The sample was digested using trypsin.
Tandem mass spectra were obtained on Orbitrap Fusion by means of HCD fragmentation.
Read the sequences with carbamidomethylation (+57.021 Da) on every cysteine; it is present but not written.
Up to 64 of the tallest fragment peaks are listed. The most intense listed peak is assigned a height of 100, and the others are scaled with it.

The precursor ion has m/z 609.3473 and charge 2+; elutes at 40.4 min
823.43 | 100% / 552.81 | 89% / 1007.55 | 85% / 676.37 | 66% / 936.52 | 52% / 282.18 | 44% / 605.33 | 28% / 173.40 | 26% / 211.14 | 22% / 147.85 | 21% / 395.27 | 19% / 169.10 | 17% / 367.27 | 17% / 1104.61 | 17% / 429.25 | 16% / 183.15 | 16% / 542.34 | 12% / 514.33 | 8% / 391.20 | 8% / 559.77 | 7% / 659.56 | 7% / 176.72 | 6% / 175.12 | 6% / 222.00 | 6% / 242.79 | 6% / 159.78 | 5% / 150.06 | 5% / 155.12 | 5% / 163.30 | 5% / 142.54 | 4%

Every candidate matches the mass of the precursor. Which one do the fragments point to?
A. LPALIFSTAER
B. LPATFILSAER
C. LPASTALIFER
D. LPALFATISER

D, i.e. LPALFATISER. Compare the matched b and y ions: 9 for A, 7 for B, 7 for C and 13 for D.

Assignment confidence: confident
Ion assignments: 175.12 [y1] | 391.20 [y3] | 605.33 [y5] | 676.37 [y6] | 823.43 [y7] | 936.52 [y8] | 1007.55 [y9] | 1104.61 [y10] | 552.81 [y10²⁺] | 211.14 [b2] | 282.18 [b3] | 395.27 [b4] | 542.34 [b5] | 183.15 [a2] | 367.27 [a4] | 169.10 [internal-PA] | 429.25 [internal-PALF]